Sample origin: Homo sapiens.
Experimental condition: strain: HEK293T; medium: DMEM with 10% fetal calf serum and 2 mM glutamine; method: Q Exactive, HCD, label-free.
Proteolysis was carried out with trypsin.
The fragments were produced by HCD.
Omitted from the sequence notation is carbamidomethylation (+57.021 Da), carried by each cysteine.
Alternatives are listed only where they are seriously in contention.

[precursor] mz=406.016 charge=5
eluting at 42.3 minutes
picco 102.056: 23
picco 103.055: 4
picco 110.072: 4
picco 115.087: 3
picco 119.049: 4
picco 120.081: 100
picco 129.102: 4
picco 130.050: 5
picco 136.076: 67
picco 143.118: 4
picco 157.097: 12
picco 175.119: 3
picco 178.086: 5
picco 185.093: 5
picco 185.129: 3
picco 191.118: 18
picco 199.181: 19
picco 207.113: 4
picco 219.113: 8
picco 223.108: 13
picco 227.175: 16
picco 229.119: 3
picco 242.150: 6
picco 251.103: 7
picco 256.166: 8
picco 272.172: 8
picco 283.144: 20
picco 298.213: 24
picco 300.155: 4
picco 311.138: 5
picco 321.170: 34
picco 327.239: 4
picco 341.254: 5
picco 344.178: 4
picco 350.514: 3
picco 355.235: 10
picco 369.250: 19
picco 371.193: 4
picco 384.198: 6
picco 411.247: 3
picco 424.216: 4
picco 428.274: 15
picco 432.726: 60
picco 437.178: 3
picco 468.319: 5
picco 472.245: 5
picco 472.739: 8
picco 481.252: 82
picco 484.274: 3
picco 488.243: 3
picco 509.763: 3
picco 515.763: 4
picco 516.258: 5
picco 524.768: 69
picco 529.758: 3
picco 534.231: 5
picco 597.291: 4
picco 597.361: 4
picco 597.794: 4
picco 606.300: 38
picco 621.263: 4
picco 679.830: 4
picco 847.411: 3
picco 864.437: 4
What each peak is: imm E (102.056); imm H (110.072); imm F (120.081); imm Y (136.076); int SP-CO (157.097); y1 (175.119); int SP (185.093); int LA (185.129); int AF-CO (191.118); a2 (199.181); int AF (219.113); int YS-CO (223.108); b2 (227.175); int VE (229.119); int AAV (242.150); int YS (251.103); int LAA (256.166); y2 (272.172); int FY-CO (283.144); b3 (298.213); int AVE (300.155); int FY (311.138); y8+++ (321.170); a4 (341.254); int LAAV (355.235); b4 (369.250); int AAVE (371.193); y6++ (384.198); y3-NH3 (411.247); y7-NH3++ (424.216); y3 (428.274); y7++ (432.726); int PSHD (437.178); b5 (468.319); y8-H2O++ (472.245); y8-NH3++ (472.739); y8++ (481.252); y9-H2O++ (515.763); y9-NH3++ (516.258); y9++ (524.768); int PPSHD (534.231); y10-H2O++ (597.291); b6 (597.361); y10-H2O++ isotope (597.794); y10++ (606.300); y11++ (679.830); y7-NH3 (847.411); y7 (864.437)
Best candidate: LLAAVEAFYSPPSHDRPR
Reliability: 99%
Mods: none; Theoretical neutral mass: 2025.0432 Da; Explained intensity: 93%